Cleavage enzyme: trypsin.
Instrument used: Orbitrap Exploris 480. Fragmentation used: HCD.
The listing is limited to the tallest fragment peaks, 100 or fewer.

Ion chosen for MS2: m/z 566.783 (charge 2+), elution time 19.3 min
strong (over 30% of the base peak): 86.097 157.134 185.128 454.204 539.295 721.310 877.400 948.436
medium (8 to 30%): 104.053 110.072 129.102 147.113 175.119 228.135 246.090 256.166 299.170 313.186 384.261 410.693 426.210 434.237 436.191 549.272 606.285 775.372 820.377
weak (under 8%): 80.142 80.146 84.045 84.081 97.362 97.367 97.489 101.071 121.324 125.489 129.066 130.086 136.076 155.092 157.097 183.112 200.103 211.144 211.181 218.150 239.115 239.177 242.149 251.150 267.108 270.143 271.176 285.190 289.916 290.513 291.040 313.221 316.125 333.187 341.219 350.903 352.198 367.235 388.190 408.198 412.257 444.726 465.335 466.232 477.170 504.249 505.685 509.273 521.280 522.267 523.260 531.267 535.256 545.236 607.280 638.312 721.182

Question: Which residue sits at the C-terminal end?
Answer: R (arginine).

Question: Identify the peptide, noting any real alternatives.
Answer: ALAGVN(deam)GDTSAR (confidence 99%)

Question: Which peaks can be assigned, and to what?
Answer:
86.097  imm L/I
101.071  internal-AG-CO
129.066  internal-AG
129.102  internal-GV-CO
157.097  internal-GV
157.134  a2
175.119  y1
185.128  b2
228.135  internal-AGV
242.149  internal-LAG
256.166  b3
285.190  a4
313.186  b4
333.187  y3
341.219  internal-LAGV
384.261  a5
410.693  y8++
412.257  b5
434.237  y4
509.273  b6-H2O
531.267  y11++
606.285  y6
721.310  y7
820.377  y8
877.400  y9
948.436  y10

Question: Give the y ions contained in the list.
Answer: y1, y3, y4, y6, y7, y8, y9, y10 and y11.